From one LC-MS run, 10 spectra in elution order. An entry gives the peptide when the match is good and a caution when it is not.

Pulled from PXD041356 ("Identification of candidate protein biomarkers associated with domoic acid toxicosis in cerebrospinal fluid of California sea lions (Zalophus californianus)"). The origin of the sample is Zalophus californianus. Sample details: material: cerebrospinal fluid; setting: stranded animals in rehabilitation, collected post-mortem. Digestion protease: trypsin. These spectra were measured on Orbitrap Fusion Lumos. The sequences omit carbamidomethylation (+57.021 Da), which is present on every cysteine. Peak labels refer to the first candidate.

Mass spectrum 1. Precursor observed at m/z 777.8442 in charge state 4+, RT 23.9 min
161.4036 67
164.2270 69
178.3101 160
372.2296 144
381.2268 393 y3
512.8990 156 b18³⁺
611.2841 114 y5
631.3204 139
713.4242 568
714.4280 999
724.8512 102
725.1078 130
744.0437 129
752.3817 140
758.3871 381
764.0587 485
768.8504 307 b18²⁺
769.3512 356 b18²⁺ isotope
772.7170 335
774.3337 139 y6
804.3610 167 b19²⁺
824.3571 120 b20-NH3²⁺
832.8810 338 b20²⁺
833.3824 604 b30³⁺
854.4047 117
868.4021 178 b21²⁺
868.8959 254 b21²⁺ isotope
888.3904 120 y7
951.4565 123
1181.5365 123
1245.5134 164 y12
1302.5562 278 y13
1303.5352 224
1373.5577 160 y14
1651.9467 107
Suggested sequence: LKTDNAGDQHGGGGGGGGAGAAGGGGGENYDDPHK
Confidence in the match: 90%
Mods: none | Elemental formula: C124H186N44O51 | Backbone bonds with an ion: 10 of 34 | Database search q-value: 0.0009 | Residues whose order the peaks leave open: L1-G18, G24-E28, P33-K35

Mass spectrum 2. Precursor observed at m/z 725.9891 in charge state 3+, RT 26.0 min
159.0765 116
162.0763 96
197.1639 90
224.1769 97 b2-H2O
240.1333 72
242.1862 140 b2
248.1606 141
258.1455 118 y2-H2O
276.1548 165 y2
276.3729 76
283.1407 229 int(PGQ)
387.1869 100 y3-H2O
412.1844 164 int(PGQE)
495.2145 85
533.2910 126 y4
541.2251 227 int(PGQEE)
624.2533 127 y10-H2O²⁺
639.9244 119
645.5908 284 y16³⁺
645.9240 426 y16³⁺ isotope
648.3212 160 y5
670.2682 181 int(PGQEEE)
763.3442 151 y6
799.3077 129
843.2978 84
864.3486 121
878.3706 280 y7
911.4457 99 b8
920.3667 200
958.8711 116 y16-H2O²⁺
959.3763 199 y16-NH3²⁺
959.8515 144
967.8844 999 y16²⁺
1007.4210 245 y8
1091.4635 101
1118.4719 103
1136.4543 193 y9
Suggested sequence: KLPGQEEEEEEDDDKEEK
Confidence in the match: 99%
Mods: none | Elemental formula: C88H138N22O42 | Backbone bonds with an ion: 9 of 17 | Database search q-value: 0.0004 | Residues whose order the peaks leave open: K1-L2, P3-E8, K15-E16, E17-K18

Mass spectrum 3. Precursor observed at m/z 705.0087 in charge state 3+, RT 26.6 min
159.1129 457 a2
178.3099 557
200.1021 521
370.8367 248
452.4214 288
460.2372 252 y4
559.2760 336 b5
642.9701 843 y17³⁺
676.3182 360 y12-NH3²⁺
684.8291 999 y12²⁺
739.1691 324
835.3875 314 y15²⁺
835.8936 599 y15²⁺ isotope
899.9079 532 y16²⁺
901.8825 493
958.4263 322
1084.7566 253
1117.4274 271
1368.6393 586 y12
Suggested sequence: SVKEDSVPAEENRPDSPEK
Confidence in the match: 90%
Mods: none | Elemental formula: C87H141N25O36 | Backbone bonds with an ion: 6 of 18 | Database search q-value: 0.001 | Residues whose order the peaks leave open: S1-V2, S6-V7, P8-D15, S16-K19

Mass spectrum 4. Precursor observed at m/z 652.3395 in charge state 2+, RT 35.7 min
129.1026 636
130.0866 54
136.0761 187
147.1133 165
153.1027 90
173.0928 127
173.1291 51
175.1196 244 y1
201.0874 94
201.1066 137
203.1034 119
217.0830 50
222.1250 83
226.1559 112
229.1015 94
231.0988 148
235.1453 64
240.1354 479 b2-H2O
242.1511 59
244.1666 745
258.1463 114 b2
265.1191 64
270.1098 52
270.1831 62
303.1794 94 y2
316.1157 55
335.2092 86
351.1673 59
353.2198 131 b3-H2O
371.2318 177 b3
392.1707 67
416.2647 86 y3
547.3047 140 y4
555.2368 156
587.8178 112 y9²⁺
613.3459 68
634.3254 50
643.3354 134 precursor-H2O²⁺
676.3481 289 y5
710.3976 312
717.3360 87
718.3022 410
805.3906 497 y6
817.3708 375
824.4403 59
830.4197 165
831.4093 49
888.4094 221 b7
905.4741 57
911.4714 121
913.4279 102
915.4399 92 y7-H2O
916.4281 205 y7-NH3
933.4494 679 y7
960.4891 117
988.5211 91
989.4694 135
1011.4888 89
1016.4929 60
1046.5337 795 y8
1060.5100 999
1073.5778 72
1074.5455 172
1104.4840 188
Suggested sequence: EKLQEEMLQR
Confidence in the match: 99%
Mods: none | Elemental formula: C54H94N16O19S | Backbone bonds with an ion: 9 of 9 | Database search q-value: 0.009 | Residues whose order the peaks leave open: none

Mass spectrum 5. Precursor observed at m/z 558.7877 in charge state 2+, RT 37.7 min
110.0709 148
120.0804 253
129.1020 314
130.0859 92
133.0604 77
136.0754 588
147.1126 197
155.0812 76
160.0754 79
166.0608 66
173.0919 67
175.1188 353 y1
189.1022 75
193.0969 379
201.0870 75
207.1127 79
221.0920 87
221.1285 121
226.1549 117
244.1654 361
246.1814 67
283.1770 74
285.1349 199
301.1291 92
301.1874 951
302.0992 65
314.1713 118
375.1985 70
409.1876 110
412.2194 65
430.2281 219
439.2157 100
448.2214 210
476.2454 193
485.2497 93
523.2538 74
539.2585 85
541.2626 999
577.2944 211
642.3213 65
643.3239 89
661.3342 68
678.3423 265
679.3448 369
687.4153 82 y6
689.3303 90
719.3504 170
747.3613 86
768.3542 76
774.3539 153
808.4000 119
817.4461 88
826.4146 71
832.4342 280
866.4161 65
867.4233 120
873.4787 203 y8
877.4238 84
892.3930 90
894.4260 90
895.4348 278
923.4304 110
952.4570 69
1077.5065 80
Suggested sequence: DQGETIQGLR
Confidence in the match: 40%
Other contenders: FHLCSVPTR - 20%

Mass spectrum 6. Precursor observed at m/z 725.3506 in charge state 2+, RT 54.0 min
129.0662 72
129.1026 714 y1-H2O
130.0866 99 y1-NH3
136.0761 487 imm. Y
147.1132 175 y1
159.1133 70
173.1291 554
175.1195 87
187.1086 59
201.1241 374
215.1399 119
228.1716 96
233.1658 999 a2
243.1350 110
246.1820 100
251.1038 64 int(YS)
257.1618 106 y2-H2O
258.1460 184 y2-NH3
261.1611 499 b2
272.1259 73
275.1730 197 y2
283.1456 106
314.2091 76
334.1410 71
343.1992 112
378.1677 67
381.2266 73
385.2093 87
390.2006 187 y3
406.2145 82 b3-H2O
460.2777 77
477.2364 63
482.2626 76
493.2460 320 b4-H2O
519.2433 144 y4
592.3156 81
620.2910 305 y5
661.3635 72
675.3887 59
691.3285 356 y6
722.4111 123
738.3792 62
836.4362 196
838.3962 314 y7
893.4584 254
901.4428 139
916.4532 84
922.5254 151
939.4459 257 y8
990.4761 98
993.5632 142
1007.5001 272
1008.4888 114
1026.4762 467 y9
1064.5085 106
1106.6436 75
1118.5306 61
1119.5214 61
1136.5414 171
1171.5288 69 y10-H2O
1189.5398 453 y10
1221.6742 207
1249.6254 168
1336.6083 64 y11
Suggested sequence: LFYSTFATEDQK
Confidence in the match: 99%
Mods: none | Elemental formula: C67H96N14O22 | Backbone bonds with an ion: 11 of 11 | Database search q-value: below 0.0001 | Residues whose order the peaks leave open: none
Probable co-eluting peptide: VKDLATVYVDVVK, charge 2, m/z 724.92; its peaks: 228.1716 -> b2 | 246.1820 -> y2 | 343.1992 -> b3 | 460.2777 -> y4 | 722.4111 -> y6 | 922.5254 -> y8 | 993.5632 -> y9 | 1106.6436 -> y10 | 1221.6742 -> y11

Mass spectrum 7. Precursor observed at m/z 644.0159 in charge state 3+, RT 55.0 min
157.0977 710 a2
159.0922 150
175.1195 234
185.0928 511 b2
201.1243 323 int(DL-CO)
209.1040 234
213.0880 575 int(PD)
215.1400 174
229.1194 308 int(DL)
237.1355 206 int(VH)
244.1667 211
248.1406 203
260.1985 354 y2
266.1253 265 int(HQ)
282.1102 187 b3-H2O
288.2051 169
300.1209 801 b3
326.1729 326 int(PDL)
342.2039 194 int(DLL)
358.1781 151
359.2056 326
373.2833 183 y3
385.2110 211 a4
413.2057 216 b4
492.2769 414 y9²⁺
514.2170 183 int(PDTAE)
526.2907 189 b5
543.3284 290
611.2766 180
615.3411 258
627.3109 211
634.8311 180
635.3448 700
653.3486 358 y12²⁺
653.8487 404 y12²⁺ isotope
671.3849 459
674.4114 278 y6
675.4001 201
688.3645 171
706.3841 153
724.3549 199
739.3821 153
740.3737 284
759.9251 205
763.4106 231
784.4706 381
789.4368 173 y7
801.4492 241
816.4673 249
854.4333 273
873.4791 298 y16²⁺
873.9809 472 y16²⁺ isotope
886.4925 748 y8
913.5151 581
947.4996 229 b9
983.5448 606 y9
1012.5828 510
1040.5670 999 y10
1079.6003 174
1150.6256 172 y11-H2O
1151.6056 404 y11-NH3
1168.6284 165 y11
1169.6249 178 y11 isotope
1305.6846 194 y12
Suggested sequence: SPDLLVHQGPPDTAEIIK
Confidence in the match: 99%
Mods: none | Elemental formula: C86H140N22O28 | Backbone bonds with an ion: 13 of 17 | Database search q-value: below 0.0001 | Residues whose order the peaks leave open: S1-P2, T13-E15, I17-K18

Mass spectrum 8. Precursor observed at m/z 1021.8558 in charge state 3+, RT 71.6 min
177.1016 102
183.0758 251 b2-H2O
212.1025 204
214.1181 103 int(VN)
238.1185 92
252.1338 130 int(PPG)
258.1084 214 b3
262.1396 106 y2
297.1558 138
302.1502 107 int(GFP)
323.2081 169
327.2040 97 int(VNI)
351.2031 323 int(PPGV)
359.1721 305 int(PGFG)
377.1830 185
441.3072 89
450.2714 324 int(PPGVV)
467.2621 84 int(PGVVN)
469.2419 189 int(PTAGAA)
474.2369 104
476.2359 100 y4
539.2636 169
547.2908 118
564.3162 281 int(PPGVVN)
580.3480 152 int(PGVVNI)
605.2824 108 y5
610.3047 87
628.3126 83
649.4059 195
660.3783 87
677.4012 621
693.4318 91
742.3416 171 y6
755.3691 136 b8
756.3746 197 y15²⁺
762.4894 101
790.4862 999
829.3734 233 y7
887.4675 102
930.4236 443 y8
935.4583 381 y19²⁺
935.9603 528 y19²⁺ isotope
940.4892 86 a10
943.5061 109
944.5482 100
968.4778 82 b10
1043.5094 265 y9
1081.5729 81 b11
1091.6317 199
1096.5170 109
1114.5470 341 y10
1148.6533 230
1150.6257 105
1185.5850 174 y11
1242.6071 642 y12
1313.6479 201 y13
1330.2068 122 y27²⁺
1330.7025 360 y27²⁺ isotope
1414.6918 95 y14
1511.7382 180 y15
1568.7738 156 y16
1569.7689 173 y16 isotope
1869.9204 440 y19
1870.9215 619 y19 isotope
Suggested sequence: EAGFPPGVVNIIPGFGPTAGAAITSHEDVDK
Confidence in the match: 99%
Mods: none | Elemental formula: C138H211N35O44 | Backbone bonds with an ion: 20 of 30 | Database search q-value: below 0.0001 | Residues whose order the peaks leave open: E1-G3, P5-V8, V9-N10, P13-F15, D28-V29, D30-K31

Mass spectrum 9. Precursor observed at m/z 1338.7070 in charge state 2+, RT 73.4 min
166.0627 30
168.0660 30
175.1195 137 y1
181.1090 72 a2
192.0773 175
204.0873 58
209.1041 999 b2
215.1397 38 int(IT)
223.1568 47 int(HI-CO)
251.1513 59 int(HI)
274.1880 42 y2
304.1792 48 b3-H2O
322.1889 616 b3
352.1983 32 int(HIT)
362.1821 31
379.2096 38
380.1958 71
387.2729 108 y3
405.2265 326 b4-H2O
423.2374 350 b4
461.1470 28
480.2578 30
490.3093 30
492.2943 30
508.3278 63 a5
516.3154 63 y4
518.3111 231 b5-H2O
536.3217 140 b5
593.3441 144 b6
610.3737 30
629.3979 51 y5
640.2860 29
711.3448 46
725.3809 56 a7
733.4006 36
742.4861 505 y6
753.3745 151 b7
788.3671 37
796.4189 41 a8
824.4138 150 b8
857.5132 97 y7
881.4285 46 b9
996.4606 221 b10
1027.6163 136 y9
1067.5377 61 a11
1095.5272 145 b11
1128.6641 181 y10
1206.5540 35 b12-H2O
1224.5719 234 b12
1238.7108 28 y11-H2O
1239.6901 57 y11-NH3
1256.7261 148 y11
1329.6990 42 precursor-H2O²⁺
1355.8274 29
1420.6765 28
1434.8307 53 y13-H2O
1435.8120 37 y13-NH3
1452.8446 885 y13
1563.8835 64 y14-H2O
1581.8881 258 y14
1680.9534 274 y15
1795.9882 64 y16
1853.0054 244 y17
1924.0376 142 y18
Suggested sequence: AHITLGCAGDVEPVQTGIDLLEIVR
Confidence in the match: 99%
Mods: only the fixed ones | Elemental formula: C116H194N32O38S | Backbone bonds with an ion: 21 of 24 | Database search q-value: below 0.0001 | Residues whose order the peaks leave open: A1-H2, P13-V14, G17-I18

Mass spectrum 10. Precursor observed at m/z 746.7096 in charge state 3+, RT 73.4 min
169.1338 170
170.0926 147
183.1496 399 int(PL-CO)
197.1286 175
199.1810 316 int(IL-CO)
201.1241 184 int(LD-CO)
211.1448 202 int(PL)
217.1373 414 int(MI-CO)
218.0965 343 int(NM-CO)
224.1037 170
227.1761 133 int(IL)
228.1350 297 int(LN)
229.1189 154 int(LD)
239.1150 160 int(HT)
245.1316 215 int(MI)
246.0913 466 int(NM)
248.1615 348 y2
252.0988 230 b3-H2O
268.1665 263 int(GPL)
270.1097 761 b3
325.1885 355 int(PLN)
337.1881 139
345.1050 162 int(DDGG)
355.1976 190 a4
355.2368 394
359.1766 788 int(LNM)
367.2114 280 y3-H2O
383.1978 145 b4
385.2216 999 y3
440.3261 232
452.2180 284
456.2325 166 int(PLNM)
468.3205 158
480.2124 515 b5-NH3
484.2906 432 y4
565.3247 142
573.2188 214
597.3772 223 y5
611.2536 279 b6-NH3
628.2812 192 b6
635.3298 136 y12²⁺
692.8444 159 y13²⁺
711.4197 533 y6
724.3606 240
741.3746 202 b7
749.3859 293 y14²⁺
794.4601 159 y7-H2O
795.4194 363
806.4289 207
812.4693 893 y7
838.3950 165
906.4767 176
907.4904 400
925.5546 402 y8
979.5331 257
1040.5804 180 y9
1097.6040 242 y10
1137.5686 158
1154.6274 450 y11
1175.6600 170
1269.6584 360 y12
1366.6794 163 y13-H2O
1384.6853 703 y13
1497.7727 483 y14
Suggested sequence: DGPLNMILDDGGDLTNLVHTK
Confidence in the match: 99%
Mods: none | Elemental formula: C95H156N26O34S | Backbone bonds with an ion: 16 of 20 | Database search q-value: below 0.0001 | Residues whose order the peaks leave open: D1-P3, N5-M6, T20-K21